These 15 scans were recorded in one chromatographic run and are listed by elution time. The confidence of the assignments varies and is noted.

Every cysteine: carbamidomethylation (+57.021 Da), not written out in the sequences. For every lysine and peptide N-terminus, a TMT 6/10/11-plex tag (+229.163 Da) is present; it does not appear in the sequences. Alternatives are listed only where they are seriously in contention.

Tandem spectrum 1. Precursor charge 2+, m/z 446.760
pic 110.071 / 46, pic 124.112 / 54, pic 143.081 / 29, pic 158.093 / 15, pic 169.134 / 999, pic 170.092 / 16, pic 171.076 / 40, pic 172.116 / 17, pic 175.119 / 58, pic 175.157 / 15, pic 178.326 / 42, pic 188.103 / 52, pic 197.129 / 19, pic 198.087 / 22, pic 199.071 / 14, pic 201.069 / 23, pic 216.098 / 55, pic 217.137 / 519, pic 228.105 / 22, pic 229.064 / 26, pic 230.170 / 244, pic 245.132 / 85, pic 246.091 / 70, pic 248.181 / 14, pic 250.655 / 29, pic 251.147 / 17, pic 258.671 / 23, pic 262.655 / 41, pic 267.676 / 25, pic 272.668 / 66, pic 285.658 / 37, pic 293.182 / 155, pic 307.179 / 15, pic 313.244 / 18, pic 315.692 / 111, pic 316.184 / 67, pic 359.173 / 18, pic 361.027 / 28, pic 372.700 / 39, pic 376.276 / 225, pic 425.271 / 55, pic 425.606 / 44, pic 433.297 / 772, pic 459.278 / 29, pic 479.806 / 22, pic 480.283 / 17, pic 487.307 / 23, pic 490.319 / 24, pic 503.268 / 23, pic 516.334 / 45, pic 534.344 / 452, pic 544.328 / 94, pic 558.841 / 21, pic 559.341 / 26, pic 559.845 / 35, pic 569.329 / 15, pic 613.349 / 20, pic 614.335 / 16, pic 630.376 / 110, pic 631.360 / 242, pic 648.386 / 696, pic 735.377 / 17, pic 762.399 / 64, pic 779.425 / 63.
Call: not identified

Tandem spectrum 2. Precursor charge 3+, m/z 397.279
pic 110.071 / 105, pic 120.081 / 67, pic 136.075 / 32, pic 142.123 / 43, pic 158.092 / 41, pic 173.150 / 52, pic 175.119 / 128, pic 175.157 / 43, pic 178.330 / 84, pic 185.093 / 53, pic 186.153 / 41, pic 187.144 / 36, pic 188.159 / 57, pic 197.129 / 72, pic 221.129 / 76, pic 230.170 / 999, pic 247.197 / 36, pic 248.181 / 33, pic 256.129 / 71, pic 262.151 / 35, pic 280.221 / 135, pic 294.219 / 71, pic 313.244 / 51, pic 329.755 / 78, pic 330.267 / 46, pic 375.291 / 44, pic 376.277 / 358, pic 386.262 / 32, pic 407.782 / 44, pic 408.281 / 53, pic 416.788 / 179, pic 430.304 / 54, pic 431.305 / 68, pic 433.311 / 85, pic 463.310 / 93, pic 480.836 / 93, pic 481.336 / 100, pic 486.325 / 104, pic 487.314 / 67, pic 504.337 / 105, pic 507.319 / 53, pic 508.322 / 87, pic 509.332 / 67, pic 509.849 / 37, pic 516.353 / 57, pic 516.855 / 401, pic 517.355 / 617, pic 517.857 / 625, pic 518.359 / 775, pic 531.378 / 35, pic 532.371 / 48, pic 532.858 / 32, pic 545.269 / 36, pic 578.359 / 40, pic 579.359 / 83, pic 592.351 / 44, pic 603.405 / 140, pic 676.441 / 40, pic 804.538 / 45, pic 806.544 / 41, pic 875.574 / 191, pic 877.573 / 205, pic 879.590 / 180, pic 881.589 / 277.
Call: no confident match

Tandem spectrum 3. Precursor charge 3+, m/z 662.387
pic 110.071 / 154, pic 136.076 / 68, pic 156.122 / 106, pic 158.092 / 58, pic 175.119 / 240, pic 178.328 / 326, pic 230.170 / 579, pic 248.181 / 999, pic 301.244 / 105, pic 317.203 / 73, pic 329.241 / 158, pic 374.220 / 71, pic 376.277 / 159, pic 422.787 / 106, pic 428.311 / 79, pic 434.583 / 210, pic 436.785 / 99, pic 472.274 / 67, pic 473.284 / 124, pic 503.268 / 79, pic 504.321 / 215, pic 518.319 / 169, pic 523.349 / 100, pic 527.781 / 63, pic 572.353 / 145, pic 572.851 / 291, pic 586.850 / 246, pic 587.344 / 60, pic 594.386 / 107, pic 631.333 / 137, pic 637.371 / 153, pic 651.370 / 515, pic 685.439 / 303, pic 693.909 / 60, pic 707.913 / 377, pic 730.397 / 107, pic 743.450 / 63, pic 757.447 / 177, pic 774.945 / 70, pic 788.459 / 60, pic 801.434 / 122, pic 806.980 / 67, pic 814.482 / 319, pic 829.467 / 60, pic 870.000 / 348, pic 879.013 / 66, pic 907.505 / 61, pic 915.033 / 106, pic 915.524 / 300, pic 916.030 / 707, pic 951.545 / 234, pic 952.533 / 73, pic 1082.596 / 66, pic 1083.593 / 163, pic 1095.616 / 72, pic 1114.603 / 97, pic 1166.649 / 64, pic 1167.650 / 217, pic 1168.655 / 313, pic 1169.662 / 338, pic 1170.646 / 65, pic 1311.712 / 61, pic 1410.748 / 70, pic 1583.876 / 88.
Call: no confident match

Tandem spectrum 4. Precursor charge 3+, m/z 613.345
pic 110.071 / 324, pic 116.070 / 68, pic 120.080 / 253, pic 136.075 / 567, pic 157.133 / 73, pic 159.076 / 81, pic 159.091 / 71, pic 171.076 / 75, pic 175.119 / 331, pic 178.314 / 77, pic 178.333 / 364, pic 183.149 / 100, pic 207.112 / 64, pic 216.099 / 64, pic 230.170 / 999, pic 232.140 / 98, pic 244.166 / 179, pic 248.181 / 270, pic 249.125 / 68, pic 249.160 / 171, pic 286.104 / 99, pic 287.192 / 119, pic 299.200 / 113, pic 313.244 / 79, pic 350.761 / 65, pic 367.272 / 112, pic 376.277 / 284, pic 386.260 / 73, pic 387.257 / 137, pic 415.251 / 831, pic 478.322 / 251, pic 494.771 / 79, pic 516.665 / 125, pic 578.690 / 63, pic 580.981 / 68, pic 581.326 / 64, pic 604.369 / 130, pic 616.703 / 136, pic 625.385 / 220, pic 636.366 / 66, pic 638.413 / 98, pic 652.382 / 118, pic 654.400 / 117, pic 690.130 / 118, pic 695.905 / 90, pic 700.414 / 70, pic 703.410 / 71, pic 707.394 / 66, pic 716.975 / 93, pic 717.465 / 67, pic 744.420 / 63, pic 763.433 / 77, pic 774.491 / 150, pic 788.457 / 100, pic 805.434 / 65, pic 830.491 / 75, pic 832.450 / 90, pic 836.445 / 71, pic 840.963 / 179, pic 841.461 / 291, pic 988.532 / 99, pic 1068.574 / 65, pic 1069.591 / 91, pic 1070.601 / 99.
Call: no reliable match

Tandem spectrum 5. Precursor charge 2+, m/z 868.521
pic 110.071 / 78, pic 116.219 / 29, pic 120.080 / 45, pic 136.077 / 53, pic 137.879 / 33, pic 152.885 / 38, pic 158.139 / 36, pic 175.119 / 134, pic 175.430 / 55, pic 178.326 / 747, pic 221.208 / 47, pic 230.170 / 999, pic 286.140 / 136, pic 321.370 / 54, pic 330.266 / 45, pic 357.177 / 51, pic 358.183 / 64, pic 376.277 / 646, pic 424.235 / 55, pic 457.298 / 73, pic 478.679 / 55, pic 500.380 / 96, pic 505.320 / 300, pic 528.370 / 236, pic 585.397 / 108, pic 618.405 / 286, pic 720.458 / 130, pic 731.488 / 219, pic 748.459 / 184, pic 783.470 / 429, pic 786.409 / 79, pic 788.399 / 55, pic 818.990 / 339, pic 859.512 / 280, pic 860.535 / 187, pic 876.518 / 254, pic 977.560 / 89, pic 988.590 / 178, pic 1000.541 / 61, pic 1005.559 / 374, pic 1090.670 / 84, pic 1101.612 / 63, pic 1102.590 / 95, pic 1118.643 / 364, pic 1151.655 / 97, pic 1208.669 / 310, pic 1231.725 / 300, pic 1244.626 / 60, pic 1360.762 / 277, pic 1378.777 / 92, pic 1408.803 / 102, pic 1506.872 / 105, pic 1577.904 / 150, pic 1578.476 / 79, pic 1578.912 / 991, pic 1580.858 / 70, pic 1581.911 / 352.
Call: NGSFLGLSLLEK (prob. 60%); else another sequence or form (prob. 40%)
Peaks accounted for:
230.170	cleaved tag
376.277	y1
1005.559	b8
1118.643	b9
505.320	y2
1231.725	b10
618.405	y3
859.512	prec-H2O++
1360.762	b11
731.488	y4
977.560	a8
457.298	y6-H2O++
1101.612	b9-NH3
120.080	imm(F)

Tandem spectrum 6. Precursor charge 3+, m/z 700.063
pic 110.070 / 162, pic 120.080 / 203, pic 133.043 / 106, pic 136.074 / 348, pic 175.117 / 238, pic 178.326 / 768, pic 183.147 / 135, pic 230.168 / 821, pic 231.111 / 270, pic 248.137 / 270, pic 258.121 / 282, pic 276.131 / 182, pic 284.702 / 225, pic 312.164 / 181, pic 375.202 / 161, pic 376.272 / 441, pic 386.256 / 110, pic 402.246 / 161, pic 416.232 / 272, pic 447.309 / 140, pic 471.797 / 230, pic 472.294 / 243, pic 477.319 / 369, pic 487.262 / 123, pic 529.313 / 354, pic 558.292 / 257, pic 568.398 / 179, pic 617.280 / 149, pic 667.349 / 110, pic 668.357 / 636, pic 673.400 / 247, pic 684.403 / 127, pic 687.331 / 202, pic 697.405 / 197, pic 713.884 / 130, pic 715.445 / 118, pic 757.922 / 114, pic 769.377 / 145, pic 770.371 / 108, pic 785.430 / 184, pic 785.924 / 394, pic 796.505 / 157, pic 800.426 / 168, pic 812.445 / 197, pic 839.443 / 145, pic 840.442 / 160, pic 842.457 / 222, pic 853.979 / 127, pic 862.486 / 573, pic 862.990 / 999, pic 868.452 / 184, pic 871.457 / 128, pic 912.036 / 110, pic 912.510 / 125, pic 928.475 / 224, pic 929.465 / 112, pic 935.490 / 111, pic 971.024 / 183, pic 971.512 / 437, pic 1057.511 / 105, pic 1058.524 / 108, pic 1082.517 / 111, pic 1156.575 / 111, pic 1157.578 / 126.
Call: GEIPWSQELRPEAK (prob. 80%); else another sequence or form (prob. 20%)
Peaks accounted for:
230.168	cleaved tag
376.272	y1
529.313	b3
416.232	b2
673.400	y4
471.797	y6++
812.445	b5
785.430	y11++
447.309	y2
1157.578	b8 M+1
1156.575	b8

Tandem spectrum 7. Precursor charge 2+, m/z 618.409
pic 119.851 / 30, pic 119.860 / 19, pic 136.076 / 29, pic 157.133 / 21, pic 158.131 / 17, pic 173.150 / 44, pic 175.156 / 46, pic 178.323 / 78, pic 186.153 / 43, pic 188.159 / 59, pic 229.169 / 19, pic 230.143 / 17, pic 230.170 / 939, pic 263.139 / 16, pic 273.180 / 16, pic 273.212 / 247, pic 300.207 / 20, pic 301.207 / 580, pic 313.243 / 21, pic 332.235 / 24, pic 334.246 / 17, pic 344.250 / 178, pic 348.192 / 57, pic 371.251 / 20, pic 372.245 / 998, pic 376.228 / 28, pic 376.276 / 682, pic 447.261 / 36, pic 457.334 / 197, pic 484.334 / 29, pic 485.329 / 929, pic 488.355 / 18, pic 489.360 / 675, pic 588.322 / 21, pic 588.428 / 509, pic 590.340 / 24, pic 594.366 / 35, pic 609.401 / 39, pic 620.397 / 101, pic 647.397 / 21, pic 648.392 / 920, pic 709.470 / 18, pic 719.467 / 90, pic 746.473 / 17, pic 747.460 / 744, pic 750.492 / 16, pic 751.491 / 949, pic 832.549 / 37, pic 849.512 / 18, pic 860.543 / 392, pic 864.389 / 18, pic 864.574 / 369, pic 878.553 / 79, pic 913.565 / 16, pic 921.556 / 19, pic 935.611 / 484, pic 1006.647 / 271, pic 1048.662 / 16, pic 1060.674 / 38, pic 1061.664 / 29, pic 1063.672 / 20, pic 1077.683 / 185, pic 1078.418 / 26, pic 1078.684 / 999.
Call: no peptide assigned

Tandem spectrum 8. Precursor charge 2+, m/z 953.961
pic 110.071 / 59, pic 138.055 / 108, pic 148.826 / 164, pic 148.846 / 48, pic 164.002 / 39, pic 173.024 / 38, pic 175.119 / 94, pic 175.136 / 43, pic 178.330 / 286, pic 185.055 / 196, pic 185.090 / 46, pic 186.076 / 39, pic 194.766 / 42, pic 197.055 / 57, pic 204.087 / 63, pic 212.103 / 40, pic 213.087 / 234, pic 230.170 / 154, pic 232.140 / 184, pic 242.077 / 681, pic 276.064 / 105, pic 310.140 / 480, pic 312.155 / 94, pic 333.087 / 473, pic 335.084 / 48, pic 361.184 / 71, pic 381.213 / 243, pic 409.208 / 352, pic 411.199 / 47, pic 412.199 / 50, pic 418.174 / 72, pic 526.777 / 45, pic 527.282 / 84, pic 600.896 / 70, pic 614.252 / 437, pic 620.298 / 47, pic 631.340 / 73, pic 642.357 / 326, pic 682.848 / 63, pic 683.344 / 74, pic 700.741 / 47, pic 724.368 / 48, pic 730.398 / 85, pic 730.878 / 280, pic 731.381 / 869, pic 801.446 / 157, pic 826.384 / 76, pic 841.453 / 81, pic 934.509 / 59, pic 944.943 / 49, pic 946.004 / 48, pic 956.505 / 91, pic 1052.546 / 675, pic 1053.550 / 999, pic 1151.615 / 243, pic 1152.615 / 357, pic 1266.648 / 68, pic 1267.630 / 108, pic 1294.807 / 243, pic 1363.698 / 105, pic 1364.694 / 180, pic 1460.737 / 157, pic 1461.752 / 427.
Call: unknown

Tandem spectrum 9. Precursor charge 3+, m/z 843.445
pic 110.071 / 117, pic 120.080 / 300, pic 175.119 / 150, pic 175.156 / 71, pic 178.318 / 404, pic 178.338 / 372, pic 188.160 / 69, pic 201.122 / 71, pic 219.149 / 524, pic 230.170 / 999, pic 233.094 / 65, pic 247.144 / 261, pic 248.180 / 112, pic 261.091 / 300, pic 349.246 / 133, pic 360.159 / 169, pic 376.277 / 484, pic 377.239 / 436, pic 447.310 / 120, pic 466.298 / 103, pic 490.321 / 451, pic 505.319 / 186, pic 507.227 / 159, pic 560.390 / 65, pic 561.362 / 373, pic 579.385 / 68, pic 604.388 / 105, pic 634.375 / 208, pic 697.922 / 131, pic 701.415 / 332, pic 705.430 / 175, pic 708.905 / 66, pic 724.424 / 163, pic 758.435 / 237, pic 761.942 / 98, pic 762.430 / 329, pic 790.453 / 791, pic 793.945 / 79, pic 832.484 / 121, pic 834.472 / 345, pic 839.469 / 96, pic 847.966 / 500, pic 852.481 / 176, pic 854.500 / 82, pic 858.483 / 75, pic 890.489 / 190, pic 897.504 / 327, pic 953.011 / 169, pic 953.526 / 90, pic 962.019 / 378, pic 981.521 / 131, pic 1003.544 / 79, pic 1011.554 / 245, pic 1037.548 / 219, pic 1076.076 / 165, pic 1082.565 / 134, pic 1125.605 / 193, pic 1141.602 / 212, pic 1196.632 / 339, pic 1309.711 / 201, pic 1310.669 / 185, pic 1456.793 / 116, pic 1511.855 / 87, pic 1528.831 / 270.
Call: unknown

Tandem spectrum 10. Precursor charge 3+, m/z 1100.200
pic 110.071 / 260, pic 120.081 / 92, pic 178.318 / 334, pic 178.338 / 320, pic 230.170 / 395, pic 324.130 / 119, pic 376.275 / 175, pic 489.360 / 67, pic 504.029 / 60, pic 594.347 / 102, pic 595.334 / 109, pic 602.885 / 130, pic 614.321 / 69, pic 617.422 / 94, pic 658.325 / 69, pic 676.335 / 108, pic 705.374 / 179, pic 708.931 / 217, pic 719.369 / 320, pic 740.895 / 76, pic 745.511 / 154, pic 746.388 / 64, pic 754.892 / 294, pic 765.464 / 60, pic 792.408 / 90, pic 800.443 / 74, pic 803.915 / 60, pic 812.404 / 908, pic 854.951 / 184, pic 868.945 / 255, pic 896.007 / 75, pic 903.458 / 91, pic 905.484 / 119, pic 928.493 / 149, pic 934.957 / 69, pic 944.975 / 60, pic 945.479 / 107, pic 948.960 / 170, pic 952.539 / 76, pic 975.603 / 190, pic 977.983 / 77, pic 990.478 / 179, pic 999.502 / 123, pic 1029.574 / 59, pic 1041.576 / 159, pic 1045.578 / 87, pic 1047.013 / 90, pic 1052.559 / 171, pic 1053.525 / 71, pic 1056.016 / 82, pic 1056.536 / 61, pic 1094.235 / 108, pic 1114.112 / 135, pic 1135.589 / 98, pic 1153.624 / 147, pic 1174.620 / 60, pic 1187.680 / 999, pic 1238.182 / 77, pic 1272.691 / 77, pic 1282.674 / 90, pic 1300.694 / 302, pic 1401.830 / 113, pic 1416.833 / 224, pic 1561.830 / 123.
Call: unidentified

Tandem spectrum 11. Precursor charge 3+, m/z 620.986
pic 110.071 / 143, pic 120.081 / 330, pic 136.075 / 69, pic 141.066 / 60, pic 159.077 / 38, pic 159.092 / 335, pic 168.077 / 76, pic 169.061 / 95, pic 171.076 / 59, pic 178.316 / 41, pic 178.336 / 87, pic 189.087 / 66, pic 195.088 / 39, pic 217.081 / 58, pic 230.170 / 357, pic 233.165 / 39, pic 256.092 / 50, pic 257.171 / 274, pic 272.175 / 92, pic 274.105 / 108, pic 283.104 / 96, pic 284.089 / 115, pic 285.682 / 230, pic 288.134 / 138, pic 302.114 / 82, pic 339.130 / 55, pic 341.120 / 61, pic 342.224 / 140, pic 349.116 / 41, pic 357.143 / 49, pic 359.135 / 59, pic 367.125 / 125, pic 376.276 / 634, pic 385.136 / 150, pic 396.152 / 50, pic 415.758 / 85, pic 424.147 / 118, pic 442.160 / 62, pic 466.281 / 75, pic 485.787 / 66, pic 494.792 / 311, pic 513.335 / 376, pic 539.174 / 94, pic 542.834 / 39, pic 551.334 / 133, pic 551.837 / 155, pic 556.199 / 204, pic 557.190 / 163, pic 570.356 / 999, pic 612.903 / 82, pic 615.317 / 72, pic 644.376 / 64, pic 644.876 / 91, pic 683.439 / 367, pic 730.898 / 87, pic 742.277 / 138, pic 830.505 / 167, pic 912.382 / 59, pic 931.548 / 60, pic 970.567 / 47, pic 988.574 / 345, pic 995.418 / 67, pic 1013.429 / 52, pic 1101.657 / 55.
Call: no confident match

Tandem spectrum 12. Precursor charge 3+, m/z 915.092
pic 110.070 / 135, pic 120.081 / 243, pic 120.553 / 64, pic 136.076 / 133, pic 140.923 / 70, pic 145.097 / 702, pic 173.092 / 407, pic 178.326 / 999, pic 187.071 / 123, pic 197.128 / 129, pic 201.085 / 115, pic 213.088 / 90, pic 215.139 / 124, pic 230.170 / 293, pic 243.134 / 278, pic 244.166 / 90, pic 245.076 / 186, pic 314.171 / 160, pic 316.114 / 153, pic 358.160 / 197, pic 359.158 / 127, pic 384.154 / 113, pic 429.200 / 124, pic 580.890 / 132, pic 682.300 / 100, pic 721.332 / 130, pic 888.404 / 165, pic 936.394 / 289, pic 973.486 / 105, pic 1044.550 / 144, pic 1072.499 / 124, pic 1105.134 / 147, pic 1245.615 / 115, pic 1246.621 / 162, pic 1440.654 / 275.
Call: no peptide assigned

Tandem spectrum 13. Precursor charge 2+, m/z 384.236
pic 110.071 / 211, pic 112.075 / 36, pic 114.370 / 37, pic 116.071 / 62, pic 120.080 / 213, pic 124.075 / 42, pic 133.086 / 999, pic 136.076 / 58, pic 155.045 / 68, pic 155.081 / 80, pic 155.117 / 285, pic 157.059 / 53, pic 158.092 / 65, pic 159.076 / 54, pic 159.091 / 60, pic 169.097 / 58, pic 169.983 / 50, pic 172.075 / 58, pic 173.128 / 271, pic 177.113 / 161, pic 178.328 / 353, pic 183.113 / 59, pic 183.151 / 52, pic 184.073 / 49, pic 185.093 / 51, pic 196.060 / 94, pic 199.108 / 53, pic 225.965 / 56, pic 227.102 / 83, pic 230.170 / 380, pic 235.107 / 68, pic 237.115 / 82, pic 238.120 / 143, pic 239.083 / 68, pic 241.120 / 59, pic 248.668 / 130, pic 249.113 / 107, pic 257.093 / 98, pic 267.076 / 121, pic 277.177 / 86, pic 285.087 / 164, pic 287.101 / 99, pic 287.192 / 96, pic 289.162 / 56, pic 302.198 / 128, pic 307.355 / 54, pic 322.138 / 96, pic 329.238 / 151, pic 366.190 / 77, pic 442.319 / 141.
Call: no peptide assigned

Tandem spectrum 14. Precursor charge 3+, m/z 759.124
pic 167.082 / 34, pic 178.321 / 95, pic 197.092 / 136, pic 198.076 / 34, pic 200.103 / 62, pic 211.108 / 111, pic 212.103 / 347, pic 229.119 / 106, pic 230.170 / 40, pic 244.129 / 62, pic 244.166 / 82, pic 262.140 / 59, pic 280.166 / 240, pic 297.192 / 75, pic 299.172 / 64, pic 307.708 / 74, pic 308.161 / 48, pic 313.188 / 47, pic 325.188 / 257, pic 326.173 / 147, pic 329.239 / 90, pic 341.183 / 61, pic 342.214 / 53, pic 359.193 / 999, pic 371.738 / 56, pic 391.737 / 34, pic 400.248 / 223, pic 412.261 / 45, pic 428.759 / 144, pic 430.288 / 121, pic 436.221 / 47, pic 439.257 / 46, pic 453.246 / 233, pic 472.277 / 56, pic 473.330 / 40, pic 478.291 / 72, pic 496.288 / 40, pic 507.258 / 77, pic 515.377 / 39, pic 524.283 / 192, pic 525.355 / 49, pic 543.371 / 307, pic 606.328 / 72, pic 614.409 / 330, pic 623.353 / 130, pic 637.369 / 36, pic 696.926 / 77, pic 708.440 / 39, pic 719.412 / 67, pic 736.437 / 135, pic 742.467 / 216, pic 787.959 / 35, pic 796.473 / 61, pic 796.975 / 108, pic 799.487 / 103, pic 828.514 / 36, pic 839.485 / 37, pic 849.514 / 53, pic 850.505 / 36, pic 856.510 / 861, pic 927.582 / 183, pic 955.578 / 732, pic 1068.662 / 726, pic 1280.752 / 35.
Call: none found

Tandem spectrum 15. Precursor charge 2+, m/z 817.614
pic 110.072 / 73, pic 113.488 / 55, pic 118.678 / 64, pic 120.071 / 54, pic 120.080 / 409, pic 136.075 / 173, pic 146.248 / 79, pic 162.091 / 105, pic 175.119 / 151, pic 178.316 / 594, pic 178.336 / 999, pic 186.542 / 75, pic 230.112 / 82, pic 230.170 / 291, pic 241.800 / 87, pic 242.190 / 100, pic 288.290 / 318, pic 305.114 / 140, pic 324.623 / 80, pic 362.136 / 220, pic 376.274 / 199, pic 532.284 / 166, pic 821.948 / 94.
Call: unidentified

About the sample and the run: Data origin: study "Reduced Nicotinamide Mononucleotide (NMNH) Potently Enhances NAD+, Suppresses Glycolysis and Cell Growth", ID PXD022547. Sample species: Homo sapiens. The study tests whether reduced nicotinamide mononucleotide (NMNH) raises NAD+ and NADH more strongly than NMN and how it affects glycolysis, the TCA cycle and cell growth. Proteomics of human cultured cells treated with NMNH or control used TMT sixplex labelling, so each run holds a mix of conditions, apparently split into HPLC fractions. Conditions of this sample: material: cultured cells. Enzyme used for proteolysis: trypsin. The instrument was Orbitrap Fusion Lumos, and the fragmentation method was HCD.